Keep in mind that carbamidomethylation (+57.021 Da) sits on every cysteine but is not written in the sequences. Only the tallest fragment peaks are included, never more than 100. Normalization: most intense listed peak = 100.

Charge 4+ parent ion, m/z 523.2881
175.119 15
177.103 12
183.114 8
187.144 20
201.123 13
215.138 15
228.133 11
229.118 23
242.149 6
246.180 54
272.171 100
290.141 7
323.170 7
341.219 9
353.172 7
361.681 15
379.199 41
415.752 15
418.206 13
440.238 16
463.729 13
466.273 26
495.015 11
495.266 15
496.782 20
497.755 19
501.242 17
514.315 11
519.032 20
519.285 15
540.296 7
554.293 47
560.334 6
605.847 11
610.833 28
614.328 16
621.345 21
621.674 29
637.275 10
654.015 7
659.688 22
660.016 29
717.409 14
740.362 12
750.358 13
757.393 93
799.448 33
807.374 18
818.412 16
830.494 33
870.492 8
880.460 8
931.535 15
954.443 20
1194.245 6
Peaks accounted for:
175.119  y1
201.123  a2
229.118  b2
290.141  y2
341.219  internal-INI
379.199  y6++
418.206  y3
495.015  y17++++
495.266  y17++++ M+1
519.032  precursor-NH3++++
519.285  precursor-NH3++++ M+1
540.296  y9-H2O++
554.293  b10++
605.847  y10++
610.833  b11++
621.345  y16+++
621.674  y16+++ M+1
659.688  y17+++
660.016  y17+++ M+1
740.362  y6-NH3
757.393  y6
880.460  b8
Peptide call: LDSGKELHINIIPNKQDR
Match confidence: possible
Also possible: LDSGKELHINLIPNKQDR - possible
I/L variants: identical fragment masses.
Neutral mass: 2089.123 Da

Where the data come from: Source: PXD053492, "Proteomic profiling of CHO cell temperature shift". Derived from Cricetulus griseus. Cells were lysed in RIPA buffer with sonication, then digested with trypsin by semi-automated SP3. Peptides were separated by nano C18 reversed-phase LC with a 150 min gradient and analysed by Orbitrap DDA (top 20 HCD) in positive mode. Experimental condition: strain: CHO-K1 (monoclonal antibody producing); material: cells; medium: SFM-II; treatment: 37 °C (no shift). Digestion protease: trypsin. Peptides were fragmented with HCD and the spectra were recorded on Orbitrap Eclipse.